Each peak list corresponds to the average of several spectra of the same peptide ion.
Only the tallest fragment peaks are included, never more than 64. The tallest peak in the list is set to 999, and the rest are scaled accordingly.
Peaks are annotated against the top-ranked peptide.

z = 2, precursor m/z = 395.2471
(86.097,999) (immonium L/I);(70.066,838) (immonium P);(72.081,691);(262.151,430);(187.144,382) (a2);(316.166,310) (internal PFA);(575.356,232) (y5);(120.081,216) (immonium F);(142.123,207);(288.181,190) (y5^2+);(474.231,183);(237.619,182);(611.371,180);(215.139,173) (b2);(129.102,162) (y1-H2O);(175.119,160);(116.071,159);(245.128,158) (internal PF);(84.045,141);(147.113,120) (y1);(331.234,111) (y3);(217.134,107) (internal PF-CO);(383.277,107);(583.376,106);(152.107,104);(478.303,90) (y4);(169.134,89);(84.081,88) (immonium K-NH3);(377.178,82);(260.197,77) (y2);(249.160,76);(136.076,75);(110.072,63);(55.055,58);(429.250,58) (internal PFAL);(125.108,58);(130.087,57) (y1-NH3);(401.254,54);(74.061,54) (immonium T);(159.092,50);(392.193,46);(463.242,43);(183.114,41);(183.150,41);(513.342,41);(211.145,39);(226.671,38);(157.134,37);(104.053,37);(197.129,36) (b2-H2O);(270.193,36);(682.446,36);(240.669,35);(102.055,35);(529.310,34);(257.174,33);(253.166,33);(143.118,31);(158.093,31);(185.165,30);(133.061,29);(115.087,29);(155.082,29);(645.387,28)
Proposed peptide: LTPFALK [99%]
PTMs: none
Formula: C39H64N8O9
Calculated monoisotopic mass: 788.4796 Da
Explained intensity: 52%
Bonds covered: 5 of 6

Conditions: The sample was prepared from Escherichia coli. Fragmentation was carried out by HCD.